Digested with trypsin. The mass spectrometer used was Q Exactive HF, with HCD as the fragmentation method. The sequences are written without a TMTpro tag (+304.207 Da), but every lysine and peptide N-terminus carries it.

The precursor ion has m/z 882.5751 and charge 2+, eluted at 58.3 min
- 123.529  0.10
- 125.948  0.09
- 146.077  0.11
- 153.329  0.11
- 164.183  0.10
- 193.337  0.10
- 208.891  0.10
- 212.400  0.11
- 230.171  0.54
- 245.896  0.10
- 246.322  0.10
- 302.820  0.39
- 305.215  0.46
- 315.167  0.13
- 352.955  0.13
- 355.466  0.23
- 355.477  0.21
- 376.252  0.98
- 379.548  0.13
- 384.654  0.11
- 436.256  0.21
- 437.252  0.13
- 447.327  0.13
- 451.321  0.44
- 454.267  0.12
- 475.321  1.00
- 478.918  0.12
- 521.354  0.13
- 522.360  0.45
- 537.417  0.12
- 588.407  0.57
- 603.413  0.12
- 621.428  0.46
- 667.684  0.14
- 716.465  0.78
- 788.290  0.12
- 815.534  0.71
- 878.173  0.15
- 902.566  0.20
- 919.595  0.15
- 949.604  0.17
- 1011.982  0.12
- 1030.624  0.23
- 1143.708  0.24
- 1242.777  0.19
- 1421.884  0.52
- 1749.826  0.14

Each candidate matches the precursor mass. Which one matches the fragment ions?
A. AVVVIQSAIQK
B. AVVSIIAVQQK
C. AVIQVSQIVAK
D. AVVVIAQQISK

AVIQVSQIVAK (C).

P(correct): 90%
Peaks accounted for: 451.321: y1, 522.360: y2, 621.428: y3, 949.604: y6, 376.252: b1, 475.321: b2, 588.407: b3, 716.465: b4, 815.534: b5, 902.566: b6, 1030.624: b7, 1143.708: b8, 1242.777: b9, 603.413: y3-H2O, 447.327: a2, 315.167: int QVS, 305.215: cleaved tag